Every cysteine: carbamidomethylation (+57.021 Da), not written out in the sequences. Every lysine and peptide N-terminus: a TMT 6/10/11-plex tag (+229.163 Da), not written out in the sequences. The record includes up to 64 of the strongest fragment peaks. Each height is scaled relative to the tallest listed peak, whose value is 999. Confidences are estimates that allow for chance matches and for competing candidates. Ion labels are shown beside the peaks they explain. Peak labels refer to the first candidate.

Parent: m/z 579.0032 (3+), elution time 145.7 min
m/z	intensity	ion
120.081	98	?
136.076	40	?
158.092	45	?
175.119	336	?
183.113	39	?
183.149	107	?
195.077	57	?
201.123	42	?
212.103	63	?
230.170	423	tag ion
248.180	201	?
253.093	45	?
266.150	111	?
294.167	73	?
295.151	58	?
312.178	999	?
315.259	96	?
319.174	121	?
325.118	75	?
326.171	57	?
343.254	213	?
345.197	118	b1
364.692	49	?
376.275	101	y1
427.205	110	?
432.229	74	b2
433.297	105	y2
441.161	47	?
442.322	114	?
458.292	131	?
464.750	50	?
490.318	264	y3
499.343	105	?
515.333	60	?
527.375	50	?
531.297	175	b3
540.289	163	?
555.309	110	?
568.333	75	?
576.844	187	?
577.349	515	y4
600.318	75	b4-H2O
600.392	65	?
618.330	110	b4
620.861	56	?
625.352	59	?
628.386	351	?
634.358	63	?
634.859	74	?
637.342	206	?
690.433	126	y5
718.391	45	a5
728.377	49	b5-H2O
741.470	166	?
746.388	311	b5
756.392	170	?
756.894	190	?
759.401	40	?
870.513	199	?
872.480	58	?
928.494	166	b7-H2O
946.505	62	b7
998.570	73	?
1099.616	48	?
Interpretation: N(deam)SVSQISVLSGGK - 99%
Molecular formula: C69[13C]8H133N17[15N]2O25 | Calculated mass: 1733.9929 Da | Precursor error: -3.0 ppm | Share of listed intensity explained: 31% | Bond coverage: 11 of 12 | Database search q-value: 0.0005 | From protein: Actin-related protein 2/3 complex subunit 1B (ARPC1B, O15143) | Protein positions: 327-339 | Protein's organism: Homo sapiens

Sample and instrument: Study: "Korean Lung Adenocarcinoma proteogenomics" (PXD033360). The sample comes from Homo sapiens. The sample: material: lung tissue; clinical group: never-smoker lung adenocarcinoma without EGFR or ALK alteration; extract: tryptic peptides, high-pH reversed-phase fraction, global proteome; fraction: 23. Proteins were subjected to digestion with trypsin. Fragmentation was carried out by HCD, with Q Exactive as the instrument.